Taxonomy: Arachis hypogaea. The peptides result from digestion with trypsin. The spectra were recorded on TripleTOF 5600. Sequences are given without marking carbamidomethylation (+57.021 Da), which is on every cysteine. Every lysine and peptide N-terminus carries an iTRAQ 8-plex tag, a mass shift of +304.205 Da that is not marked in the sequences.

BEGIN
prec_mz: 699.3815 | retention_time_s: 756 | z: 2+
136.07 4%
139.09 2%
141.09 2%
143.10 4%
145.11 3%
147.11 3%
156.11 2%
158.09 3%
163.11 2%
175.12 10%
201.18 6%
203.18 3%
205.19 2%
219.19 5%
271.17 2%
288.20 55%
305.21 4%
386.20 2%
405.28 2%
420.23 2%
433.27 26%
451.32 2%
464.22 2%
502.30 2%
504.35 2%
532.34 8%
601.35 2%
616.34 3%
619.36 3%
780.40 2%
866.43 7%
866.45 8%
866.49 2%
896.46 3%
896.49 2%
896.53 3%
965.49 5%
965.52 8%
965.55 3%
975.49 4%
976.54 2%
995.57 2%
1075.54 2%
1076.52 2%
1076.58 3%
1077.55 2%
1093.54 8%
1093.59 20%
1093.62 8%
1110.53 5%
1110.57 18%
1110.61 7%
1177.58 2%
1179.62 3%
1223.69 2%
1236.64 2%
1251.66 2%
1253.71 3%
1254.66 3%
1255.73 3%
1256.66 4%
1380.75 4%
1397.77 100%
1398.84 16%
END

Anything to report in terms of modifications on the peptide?
No modification to report.

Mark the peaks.
158.09 y1-NH3, 175.12 y1, 271.17 y2-NH3, 288.20 y2, 386.20 y3-NH3, 405.28 a1, 433.27 b1, 502.30 y4, 504.35 a2, 532.34 b2, 601.35 b3-H2O, 616.34 y5, 619.36 b3, 866.43 y7, 896.49 b5, 965.49 y8, 1093.54 b7-NH3, 1110.57 b7, 1397.77 p

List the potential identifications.
QVSYNVDLR
How sure: secure

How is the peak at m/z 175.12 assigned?
The peak at m/z 175.12 is y1: the last residue (R), charge 1+.

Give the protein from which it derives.
Alpha-methyl-mannoside-specific lectin (Q70DJ5), residues 224 to 232; the same sequence is also encoded elsewhere (other genes: 5).

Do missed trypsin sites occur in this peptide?
None.

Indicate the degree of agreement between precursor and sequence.
The expected m/z is 699.3881, making the error -9.5 ppm.